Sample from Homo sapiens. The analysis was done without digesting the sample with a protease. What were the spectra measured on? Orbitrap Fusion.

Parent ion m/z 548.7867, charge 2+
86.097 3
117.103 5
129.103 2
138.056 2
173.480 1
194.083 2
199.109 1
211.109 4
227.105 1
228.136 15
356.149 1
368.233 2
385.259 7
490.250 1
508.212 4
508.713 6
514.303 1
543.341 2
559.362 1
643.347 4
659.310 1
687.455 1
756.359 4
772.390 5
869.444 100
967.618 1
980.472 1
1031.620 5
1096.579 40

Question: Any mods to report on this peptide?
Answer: None.

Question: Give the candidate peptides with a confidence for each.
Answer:
- VQPEEEPRL (prob. 99%)

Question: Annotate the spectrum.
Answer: 86.10 Imm-L/I, 199.11 PE-CO internal, 211.11 b2-NH3, 227.11 PE internal, 228.14 b2, 356.15 PEE internal, 368.23 y3-NH3, 385.26 y3, 490.25 y8-H2O++, 514.30 y4, 643.35 y5, 772.39 y6, 869.44 y7, 980.47 y8-NH3, 1096.58 precursor

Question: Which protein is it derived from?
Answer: Splicing factor, arginine/serine-rich 19 (SCAF1, Q9H7N4), residues 397 to 405.